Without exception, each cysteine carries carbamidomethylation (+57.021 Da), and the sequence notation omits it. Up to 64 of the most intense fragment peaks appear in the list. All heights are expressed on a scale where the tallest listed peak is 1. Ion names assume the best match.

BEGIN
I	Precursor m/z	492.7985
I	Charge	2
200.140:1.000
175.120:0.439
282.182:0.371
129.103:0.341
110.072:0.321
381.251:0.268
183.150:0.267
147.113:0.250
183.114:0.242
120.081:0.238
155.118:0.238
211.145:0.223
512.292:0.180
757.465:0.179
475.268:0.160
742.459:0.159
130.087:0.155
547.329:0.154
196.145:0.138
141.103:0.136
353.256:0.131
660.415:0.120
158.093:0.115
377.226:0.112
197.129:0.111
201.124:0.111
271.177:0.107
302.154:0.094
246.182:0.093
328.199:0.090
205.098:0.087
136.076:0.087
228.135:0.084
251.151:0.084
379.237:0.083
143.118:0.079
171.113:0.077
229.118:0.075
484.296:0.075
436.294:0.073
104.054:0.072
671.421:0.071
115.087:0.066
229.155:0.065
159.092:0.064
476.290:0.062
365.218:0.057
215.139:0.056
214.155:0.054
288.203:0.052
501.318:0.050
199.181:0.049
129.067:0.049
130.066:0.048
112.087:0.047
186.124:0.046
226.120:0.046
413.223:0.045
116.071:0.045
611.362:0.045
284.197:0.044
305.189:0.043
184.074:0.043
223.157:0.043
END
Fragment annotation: 104.054 = immonium M; 129.103 = y1-H2O; 130.087 = y1-NH3; 147.113 = y1; 200.140 = a2; 228.135 = b2; 229.155 = y2-NH3; 246.182 = y2; 282.182 = int. PLA; 284.197 = int. LAV; 302.154 = int. AVM; 377.226 = y3; 379.237 = y7 2+; 381.251 = int. PLAV; 476.290 = y4; 512.292 = int. PLAVM; 547.329 = y5; 611.362 = int. PLAVMV; 660.415 = y6; 757.465 = y7
What it could be:
1. NIPLAVMVK (0.99)
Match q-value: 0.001
Protein: Vesicular-fusion protein SEC18 (NCU03387, Q1K5G2)
Residues: 249-257
Taxon: Neurospora crassa
Precursor neutral mass: 983.582 Da
Stretches of unproven order: N1-I2

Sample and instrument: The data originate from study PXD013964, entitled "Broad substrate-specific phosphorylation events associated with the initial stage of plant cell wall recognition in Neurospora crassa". Taxon: Neurospora crassa. Sample details: strain: FGSC 2489; genotype: wild type; medium: Vogel's salts, pre-grown on 2% sucrose; treatment: D-xylose; dose: 2 mM; time: 2 minute. The protease here was trypsin. The instrument was Q Exactive.